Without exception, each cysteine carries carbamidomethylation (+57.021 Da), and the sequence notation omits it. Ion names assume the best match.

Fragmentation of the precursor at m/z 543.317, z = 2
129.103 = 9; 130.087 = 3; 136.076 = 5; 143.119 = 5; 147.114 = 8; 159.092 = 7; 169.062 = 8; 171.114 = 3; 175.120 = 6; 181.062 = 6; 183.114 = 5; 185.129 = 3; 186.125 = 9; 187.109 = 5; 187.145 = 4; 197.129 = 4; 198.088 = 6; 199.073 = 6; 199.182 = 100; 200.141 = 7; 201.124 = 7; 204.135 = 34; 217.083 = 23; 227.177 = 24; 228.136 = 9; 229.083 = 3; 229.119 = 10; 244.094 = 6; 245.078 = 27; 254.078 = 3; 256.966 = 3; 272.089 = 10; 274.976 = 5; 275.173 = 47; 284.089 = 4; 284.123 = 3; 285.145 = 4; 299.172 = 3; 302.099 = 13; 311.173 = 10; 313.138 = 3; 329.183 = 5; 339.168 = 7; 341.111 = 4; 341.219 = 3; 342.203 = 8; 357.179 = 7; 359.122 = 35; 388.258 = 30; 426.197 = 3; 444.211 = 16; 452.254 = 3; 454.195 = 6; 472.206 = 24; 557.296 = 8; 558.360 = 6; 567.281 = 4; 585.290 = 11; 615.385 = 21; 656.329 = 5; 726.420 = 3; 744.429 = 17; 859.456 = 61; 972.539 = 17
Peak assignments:
y1	147.11
y2	204.14
y3	275.17
y4	388.26
y6	558.36
y7	615.39
y8	744.43
y9	859.46
y10	972.54
b2	227.18
b3	342.20
b6	585.29
y1-H2O	129.10
y1-NH3	130.09
y2-H2O	186.13
y2-NH3	187.11
y8-H2O	726.42
b6-H2O	567.28
a2	199.18
a6	557.30
int. GI-CO	143.12
int. GI	171.11
int. IA	185.13
int. LD-CO	201.12
int. DE-CO	217.08
int. GGI	228.14
int. LD	229.12
int. EGG	244.09
int. DE	245.08
int. DEG-H2O	284.09
int. DEG	302.10
int. GGII	341.22
int. EGGI	357.18
int. DEGG	359.12
Matches:
  ILDEGGIIAGK, probability 0.99
Mods: none
Chemical formula: C48H84N12O16
Share of listed intensity explained: 76%
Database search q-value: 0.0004
Measured neutral mass: 1084.619 Da
Order not shown by the fragments: none

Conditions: Organism(s): Mytilus galloprovincialis. Digestive gland homogenised in RIPA buffer; 100 µg protein digested by FASP with trypsin, STAGE-tip cleanup; nano RSLC separation, positive ESI on Orbitrap Velos Pro, data-dependent top-10 CID, label-free. Conditions of this sample: material: digestive gland. Proteins were subjected to digestion with trypsin. Instrument: LTQ Orbitrap Velos.